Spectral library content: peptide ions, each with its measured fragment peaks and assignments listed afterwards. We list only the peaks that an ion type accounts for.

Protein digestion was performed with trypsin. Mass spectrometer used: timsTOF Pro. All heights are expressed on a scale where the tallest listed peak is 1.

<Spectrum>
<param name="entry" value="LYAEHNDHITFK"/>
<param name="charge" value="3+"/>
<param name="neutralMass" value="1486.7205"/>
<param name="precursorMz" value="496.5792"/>
<mz>294.178 367.136 395.226 452.184 480.218 504.191 508.311 562.260 645.368 687.824 728.332 843.357 874.435 980.427 1011.491 1211.578</mz>
<i>0.438 0.664 0.227 0.128 0.310 0.451 0.363 0.203 0.332 0.272 0.223 0.142 0.592 0.144 0.849 1.000</i>
<assignment>"y2" "internal HND" "y3" "internal AEHN" "internal NDHI" "internal HNDH" "y4" "y9-NH3(2+)" "y5" "y11(2+)" "b6" "b7" "y7" "b8" "y8" "y10"</assignment>
</Spectrum>
Chance of being right: 0.99

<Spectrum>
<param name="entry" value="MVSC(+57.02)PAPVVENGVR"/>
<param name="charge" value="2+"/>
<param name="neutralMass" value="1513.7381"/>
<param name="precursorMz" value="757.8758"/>
<mz>231.115 329.125 450.180 460.169 478.174 574.294 575.233 590.799 599.310 646.269 673.362 869.481 940.518 1037.571 1197.605 1284.649</mz>
<i>0.048 0.043 0.038 0.064 0.038 0.060 0.038 0.037 0.121 0.075 0.106 0.689 0.097 1.000 0.233 0.074</i>
<assignment>"b2" "internal C(+57.02)PA" "a4" "b4-H2O" "b4" "y5" "b5" "y11-NH3(2+)" "y11(2+)" "b6" "y6" "y8" "y9" "y10" "y11" "y12"</assignment>
</Spectrum>
Chance of being right: 0.99